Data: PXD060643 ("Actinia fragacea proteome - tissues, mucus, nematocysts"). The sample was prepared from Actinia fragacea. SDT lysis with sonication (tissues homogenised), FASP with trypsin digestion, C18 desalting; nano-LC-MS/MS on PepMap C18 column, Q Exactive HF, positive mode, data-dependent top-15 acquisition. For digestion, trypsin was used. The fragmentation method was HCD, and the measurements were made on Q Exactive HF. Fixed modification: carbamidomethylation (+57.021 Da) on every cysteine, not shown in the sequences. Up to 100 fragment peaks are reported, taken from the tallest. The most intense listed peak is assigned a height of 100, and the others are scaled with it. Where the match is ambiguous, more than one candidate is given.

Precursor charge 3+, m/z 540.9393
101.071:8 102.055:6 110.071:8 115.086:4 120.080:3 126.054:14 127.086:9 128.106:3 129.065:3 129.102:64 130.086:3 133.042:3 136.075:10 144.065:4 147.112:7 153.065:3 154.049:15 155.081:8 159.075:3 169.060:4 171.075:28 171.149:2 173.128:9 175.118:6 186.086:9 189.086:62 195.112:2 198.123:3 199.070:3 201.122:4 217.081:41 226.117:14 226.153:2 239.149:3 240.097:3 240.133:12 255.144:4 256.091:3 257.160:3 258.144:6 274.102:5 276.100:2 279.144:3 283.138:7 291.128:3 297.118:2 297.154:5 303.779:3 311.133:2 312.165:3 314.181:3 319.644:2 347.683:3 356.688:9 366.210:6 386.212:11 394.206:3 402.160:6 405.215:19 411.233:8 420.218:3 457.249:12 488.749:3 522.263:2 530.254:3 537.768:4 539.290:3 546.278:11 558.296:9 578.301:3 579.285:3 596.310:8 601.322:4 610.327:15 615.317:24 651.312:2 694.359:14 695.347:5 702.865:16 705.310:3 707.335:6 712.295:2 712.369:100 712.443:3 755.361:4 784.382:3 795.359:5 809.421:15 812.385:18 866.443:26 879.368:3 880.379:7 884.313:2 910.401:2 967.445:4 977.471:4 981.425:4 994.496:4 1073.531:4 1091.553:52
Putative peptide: SEGQKPQGPPGTAGGPR
Est. probability: 0.99
Chemical formula: C67H109N23O24 | Bonds covered: 13 of 16 | From protein: 40S ribosomal protein S26 (LOC116295635, A0A6P8HSM3) | Location: 105-121 | Observed mass: 1619.796 Da | Residues whose order the peaks leave open: S1-E2, G14-P16
What each peak is:
712.369 → y8
189.086 → a2
1091.553 → y12
217.081 → b2
866.443 → y10
615.317 → y7
405.215 → y9++
812.385 → b8
702.865 → y15++
809.421 → y9
610.327 → y13++
226.117 → int. PQ
694.359 → y8-H2O
457.249 → y5
546.278 → y12++
386.212 → y4
186.086 → int. GQ
127.086 → int. GP-CO
558.296 → y6
356.688 → y8++
411.233 → int. GQKP
101.071 → immonium Q
155.081 → int. GP
283.138 → int. PQG
102.055 → immonium E
175.118 → y1
402.160 → b4
695.347 → y8-NH3
274.102 → b3
795.359 → b8-NH3
994.496 → y11
977.471 → y11-NH3
537.768 → y12-NH3++
601.322 → y13-H2O++
255.144 → y2-NH3
755.361 → b7
257.160 → int. QK
312.165 → y3-NH3
129.065 → int. AG
314.181 → int. GQK
159.075 → int. GT
530.254 → b5
198.123 → int. PQ-CO
199.070 → b2-H2O
347.683 → y8-H2O++
488.749 → y11-H2O++
256.091 → b3-H2O
195.112 → int. PP
226.153 → int. KP